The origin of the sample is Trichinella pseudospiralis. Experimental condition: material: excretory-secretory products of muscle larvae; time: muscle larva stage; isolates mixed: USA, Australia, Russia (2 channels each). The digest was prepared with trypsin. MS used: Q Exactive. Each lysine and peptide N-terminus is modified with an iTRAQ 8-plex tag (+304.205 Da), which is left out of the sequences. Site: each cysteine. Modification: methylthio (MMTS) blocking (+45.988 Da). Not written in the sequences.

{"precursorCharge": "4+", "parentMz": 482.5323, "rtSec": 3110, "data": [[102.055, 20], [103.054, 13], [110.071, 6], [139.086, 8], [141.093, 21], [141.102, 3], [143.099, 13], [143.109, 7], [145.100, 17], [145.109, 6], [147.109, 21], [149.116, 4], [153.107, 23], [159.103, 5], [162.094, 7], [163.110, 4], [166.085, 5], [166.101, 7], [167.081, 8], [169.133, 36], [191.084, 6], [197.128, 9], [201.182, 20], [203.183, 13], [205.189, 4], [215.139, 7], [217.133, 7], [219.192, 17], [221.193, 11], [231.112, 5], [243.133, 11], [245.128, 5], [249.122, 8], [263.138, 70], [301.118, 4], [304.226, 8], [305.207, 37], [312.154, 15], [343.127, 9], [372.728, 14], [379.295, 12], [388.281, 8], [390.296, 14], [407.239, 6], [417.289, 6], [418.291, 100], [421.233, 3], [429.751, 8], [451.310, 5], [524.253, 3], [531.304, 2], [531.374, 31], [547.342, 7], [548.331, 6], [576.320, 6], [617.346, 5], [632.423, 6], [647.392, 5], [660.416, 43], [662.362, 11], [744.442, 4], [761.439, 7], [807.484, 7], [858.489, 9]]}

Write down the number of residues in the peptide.
A total of 11 residues.

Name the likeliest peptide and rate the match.
1. IIEFPVDKNPF (prob. 0.99)

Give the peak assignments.
102.06 [imm(E)], 166.09 [y1+], 245.13 [y2-H2O+], 263.14 [y2+], 305.21 [tag ion], 312.15 [internal PVD], 390.30 [a1+], 418.29 [b1+], 531.37 [b2+], 632.42 [a3+], 647.39 [internal VDK], 660.42 [b3+], 761.44 [internal VDKN], 807.48 [b4+], 858.49 [internal PVDKN]